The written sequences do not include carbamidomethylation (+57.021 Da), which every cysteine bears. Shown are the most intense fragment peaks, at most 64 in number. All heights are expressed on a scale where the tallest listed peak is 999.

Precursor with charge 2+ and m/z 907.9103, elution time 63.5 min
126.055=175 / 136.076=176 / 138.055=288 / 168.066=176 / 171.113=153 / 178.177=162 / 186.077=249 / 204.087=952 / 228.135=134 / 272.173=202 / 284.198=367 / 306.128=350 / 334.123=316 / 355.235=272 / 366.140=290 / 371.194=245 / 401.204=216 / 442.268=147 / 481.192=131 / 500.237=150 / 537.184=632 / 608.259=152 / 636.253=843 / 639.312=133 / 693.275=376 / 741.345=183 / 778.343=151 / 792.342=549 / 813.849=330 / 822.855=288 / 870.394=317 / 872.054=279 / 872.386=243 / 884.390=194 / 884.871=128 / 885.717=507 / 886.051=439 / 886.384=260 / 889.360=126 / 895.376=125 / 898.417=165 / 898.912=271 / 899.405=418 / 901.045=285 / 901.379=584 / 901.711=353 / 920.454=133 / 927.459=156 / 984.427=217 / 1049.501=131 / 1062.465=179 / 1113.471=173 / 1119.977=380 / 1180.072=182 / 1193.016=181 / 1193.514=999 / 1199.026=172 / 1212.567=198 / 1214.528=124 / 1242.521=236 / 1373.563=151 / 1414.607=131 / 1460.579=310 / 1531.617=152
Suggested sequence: AVLASMDNENMHTPDIG
Certainty: confident
Modified residues: none
Calculated mass: 1813.7975 Da
Error: +4.7 ppm
Termini: one end was not made by the enzyme
Order not fixed by the main ion series: M6-E9, N10-M11, H12-T13, P14-D15
Peak labels: y4+ (401.204), y6+ +HT (639.312), y8+ +NM (884.390), y13+ (1460.579), y14+ +A (1531.617), y15++ +L (822.855), y16++ +V (872.386), b2+ +AV (171.113), b3+ +L (284.198), b4+ +A (355.235), b5+ +S (442.268), b13+ (1414.607), b15++ +PD (813.849), b16++ +I (870.394)

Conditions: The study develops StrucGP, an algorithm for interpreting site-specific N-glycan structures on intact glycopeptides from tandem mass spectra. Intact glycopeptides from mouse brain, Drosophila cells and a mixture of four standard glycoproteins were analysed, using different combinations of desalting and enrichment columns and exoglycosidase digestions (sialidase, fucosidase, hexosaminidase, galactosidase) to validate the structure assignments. Sample details: organism: Mus musculus; material: brain; treatment: sialidase. Peptides were generated by digestion with trypsin. The fragmentation method was HCD, and the measurements were made on Orbitrap Fusion Lumos.